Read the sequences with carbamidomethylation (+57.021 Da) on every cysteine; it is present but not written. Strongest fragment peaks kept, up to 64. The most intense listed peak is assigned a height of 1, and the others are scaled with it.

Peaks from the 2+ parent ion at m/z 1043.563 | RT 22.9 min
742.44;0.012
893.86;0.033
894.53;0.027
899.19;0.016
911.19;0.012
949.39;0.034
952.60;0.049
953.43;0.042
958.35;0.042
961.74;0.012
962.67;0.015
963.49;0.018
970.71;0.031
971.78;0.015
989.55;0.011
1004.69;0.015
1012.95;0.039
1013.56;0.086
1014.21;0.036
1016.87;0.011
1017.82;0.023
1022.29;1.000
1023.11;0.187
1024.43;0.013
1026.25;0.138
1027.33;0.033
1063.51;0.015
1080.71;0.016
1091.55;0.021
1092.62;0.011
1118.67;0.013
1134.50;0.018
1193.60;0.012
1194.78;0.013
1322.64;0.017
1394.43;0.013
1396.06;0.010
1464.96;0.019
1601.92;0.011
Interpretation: (+43.01)-KKGQHAAEIQPLAQSHATK
Reliability: 0.20
Close rivals: K(+43.01)KGQHAAEIQPLAQSHATK (confidence 0.15); none of these (confidence 0.65)
The fragments leave the site open.
Precursor neutral mass: 2085.111 Da
Explained peaks for the first candidate: y9 (952.60); y18 2+ (958.35); b18 2+ (970.71)

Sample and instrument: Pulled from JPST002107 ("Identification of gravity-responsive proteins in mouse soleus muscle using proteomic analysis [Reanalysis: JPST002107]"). Sample species: Mus musculus. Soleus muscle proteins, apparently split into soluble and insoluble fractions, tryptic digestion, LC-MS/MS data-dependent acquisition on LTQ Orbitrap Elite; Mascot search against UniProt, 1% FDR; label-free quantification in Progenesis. Sample details: strain: C57BL/6J; material: soleus muscle; treatment: hypergravity. Proteolysis was carried out with trypsin. MS used: LTQ Orbitrap Elite. Fragments were measured at unit resolution, so match them within 0.5 m/z.